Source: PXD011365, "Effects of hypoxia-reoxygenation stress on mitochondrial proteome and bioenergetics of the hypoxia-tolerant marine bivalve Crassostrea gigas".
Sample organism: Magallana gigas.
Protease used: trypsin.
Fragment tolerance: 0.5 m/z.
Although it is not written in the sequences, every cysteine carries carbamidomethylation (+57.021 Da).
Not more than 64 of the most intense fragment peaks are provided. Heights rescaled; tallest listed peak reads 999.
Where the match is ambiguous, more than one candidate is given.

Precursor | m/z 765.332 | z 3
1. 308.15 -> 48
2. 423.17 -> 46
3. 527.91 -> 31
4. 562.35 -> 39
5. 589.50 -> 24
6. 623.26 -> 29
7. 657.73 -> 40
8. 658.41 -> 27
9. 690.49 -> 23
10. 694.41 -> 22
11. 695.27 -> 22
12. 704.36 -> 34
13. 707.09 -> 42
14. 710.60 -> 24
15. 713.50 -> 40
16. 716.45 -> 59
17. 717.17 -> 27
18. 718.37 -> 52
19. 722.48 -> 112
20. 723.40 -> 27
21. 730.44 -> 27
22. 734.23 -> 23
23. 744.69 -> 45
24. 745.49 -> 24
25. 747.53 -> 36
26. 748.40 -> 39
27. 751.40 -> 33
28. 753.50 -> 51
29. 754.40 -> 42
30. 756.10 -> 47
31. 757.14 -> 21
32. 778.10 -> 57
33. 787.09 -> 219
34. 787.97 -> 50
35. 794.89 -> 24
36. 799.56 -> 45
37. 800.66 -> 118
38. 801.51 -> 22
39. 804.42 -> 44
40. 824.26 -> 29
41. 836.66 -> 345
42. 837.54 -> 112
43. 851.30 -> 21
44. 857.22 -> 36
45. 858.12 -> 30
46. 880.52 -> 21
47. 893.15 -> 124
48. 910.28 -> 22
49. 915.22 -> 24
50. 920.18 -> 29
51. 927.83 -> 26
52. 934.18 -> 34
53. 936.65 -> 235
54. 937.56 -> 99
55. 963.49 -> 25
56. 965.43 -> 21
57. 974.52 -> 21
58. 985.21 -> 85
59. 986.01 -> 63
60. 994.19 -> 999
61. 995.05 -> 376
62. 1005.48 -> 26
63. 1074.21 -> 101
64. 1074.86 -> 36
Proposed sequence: FCDSLVEEMEHLNQWSGGR (90%)
Formula: C97H144N28O33S2
Theoretical neutral mass: 2292.9892 Da
Intensity explained: 54%
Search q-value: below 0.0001
Protein match: procollagen-lysine 5-dioxygenase (CGI_10025850, K1Q4W6)
Protein positions: 567-585
Taxon: Magallana gigas
Order taken from the database: E8-E10, H11-L12, W15-R19
Annotation: 308.15: b2 | 423.17: b3 | 527.91: y9^2 | 562.35: y5 | 623.26: b5 | 690.49: y6 | 704.36: b6-H2O | 722.48: y12^2 or b6 | 787.09: y13^2 | 804.42: y7 | 836.66: y14^2 | 851.30: b7 | 893.15: y15^2 | 936.65: y16^2 | 985.21: y17-H2O^2 | 994.19: y17^2 | 1074.21: y18^2